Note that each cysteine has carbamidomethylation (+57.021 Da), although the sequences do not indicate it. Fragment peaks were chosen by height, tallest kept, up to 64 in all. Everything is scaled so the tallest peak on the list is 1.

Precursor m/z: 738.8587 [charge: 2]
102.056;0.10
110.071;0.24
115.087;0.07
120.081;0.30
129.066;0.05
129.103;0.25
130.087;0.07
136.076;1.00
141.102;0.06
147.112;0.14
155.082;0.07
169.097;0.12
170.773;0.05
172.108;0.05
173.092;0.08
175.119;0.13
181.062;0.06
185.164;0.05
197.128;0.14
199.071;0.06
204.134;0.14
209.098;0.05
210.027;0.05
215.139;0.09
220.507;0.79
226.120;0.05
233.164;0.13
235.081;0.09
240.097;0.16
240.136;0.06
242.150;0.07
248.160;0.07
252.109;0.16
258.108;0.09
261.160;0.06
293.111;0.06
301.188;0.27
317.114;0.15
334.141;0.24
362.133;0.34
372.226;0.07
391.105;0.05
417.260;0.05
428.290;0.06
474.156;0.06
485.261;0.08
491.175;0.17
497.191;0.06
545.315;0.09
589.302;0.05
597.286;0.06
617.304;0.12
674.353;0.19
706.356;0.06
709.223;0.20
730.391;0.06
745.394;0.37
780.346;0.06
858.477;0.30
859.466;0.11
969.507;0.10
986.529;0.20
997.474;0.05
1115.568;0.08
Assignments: 147.112 y_1, 417.260 y_3, 545.315 y_4, 674.353 y_5, 745.394 y_6, 858.477 y_7, 986.529 y_8, 1115.568 y_9, 199.071 b_2, 362.133 b_3, 491.175 b_4, 129.103 y_1-H2O, 130.087 y_1-NH3, 969.507 y_8-NH3, 485.261 y_8-NH3 2+, 181.062 b_2-H2O, 334.141 a_3, 240.097 int(EQ-H2O), 242.150 int(QL), 258.108 int(EQ), 293.111 int(YE), 102.056 imm. E, 136.076 imm. Y
Plausible peptides: {"SQ[Ammonia-loss]YEQLAEQNRK": "fair, 75%"}
Observed mass: 1475.703 Da

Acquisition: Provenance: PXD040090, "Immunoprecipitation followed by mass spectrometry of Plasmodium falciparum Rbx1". The biological source of the sample is Plasmodium falciparum 3D7. Interaction partners of the Plasmodium falciparum RING-box protein Rbx1 were identified by Myc-Trap immunoprecipitation from parasites episomally expressing myc-tagged PfRbx1. Wild type D10 parasites processed the same way served as the control, with three experiments each. Proteolysis: trypsin. MS2 spectra: HCD, acquired on Q Exactive HF.